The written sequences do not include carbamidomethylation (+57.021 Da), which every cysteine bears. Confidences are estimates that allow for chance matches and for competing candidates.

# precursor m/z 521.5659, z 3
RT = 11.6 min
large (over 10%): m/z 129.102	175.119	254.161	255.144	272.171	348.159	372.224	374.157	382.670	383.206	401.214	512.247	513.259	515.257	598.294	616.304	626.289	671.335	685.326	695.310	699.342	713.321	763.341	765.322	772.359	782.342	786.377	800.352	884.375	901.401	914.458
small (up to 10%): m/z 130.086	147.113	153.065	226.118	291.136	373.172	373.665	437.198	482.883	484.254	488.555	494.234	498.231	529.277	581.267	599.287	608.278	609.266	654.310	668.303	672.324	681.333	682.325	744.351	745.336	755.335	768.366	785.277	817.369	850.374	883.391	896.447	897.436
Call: RPEENSSM[+15.9949]TNEPR (99%)
Modifications: oxidation on M8
Calculated monoisotopic mass: 1561.6791 Da
Share of listed intensity explained: 70%
Cleavages seen: 11 of 12
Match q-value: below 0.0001
Neutral mass: 1561.676 Da
Fragment assignments: 175.119 = y(1); 254.161 = b(2); 255.144 = y(2)-NH3; 272.171 = y(2); 348.159 = b(6)-H2O^2; 373.172 = y(6)-H2O^2; 383.206 = b(3); 401.214 = y(3); 484.254 = a(4); 494.234 = b(4)-H2O; 498.231 = y(4)-NH3; 512.247 = b(4); 515.257 = y(4); 598.294 = y(5)-H2O; 608.278 = b(5)-H2O; 609.266 = b(5)-NH3; 616.304 = y(5); 626.289 = b(5); 685.326 = a(6); 695.310 = b(6)-H2O; 699.342 = y(6)-CH4SO; 713.321 = b(6); 745.336 = y(6)-H2O; 763.341 = y(6); 772.359 = a(7); 782.342 = b(7)-H2O; 786.377 = y(7)-CH4SO; 800.352 = b(7); 850.374 = y(7); 883.391 = b(8)-CH4SO

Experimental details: The biological material was derived from Mytilus edulis. Sample details: material: digestive gland mitochondria; extract: phosphoprotein enrichment; treatment: hypoxia-reoxygenation (10 min anoxia, 15 min reoxygenation). Enzyme: trypsin. Source instrument: Q Exactive.